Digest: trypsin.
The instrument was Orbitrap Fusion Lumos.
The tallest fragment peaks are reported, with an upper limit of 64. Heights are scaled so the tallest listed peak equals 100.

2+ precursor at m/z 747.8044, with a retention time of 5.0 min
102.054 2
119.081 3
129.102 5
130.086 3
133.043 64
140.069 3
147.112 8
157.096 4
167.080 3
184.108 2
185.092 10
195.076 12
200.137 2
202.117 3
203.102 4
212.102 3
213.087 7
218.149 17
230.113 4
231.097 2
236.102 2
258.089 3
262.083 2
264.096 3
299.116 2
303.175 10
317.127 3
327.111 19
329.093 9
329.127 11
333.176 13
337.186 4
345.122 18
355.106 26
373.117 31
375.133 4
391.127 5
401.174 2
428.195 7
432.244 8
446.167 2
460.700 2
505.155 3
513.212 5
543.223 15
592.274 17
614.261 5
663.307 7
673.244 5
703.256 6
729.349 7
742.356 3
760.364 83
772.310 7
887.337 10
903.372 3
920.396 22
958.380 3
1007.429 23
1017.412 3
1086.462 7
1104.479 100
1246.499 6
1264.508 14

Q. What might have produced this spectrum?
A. ETC[Carbamidomethyl]PSC[Carbamidomethyl]PAC[Carbamidomethyl]VDAK
ID confidence: 99%

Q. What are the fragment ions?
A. 102.054 a1, 129.102 y1-H2O, 130.086 y1-NH3, 133.043 immonium C(cam), 147.112 y1, 157.096 int PS-CO, 167.080 int PS-H2O, 185.092 int PS, 200.137 y2-H2O, 203.102 a2, 213.087 b2-H2O, 218.149 y2, 231.097 b2, 258.089 int C[Carbamidomethyl]P, 262.083 int TC[Carbamidomethyl], 327.111 int C[Carbamidomethyl]PS-H2O, 329.127 int C[Carbamidomethyl]PA, 333.176 y3, 345.122 int C[Carbamidomethyl]PS, 373.117 b3-H2O, 375.133 int C[Carbamidomethyl]VD, 391.127 b3, 428.195 int PAC[Carbamidomethyl]V, 432.244 y4, 446.167 int TC[Carbamidomethyl]PS, 460.700 y8++, 505.155 int C[Carbamidomethyl]PSC[Carbamidomethyl], 513.212 int PSC[Carbamidomethyl]PA, 543.223 int PAC[Carbamidomethyl]VD, 592.274 y5, 614.261 int PAC[Carbamidomethyl]VDA, 663.307 y6, 673.244 int PSC[Carbamidomethyl]PAC[Carbamidomethyl], 742.356 y7-H2O, 760.364 y7, 903.372 y8-NH3, 920.396 y8, 1007.429 y9, 1086.462 y10-H2O, 1104.479 y10, 1246.499 y11-H2O, 1264.508 y11

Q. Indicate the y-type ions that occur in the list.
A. y1, y2, y3, y4, y5, y6, y7, y8, y9, y10 and y11.